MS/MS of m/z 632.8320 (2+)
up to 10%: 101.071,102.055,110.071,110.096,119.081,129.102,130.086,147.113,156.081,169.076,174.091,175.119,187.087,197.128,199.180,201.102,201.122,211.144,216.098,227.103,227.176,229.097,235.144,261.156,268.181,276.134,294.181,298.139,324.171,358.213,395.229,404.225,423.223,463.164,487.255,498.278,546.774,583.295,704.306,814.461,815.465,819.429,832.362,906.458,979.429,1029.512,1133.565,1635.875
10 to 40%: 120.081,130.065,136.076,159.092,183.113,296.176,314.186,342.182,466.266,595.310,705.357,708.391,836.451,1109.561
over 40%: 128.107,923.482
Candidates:
1) [Acetyl]-LWSQIEATFK	likely, 80%
Assigned peaks: 101.071: imm Q; 102.055: imm E; 120.081: imm F; 128.107: a1; 129.102: y1-H2O; 130.086: y1-NH3; 147.113: y1; 159.092: imm W; 216.098: int SQ; 294.181: y2; 314.186: a2; 324.171: b2-H2O; 342.182: b2; 395.229: y3; 466.266: y4; 546.774: y9-NH3²⁺; 595.310: y5; 708.391: y6; 819.429: y7-NH3; 836.451: y7; 906.458: y8-NH3; 923.482: y8; 1109.561: y9

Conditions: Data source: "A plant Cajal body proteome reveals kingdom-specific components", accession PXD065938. The sample material stems from Nicotiana benthamiana. Experimental condition: material: leaf nuclear fractions and isolated Cajal bodies; extract: fluorescence-activated sorted nuclei and particles, crosslink reversed; method: label-free, Orbitrap Exploris 480, top20 HCD; pooled peak list. Enzyme: trypsin. Charge deconvolution was applied to those fragments whose charge was readable.